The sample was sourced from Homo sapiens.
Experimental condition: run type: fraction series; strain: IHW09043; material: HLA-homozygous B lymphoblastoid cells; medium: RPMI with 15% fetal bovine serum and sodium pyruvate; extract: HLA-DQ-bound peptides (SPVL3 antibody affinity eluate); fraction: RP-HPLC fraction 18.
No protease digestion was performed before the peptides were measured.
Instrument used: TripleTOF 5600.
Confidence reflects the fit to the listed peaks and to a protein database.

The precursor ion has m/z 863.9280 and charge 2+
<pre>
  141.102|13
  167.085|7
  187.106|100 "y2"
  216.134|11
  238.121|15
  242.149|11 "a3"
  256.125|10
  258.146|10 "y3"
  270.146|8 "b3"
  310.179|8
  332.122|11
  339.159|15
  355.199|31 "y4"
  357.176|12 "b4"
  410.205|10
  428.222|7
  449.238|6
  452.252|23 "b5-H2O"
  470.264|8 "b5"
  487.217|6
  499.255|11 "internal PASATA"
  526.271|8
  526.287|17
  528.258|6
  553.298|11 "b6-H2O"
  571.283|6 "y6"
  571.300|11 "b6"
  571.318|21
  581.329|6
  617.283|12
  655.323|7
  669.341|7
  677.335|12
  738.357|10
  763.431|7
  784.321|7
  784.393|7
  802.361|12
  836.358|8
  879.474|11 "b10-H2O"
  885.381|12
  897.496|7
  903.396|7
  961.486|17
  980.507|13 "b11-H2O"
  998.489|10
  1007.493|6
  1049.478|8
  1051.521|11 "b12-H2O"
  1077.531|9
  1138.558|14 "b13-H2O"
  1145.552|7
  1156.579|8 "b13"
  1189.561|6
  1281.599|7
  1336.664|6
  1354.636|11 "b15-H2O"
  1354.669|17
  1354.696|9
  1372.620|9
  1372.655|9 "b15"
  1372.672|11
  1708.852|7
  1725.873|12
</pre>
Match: TPASITPASATASSEPAPA - 90%
Modifications: none | Molecular formula: C73H119N19O29 | Calculated mass: 1725.8421 Da | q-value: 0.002 | Species: Homo sapiens | Stretches of unproven order: T1-A3, P7-S13, S14-E15, P18-A19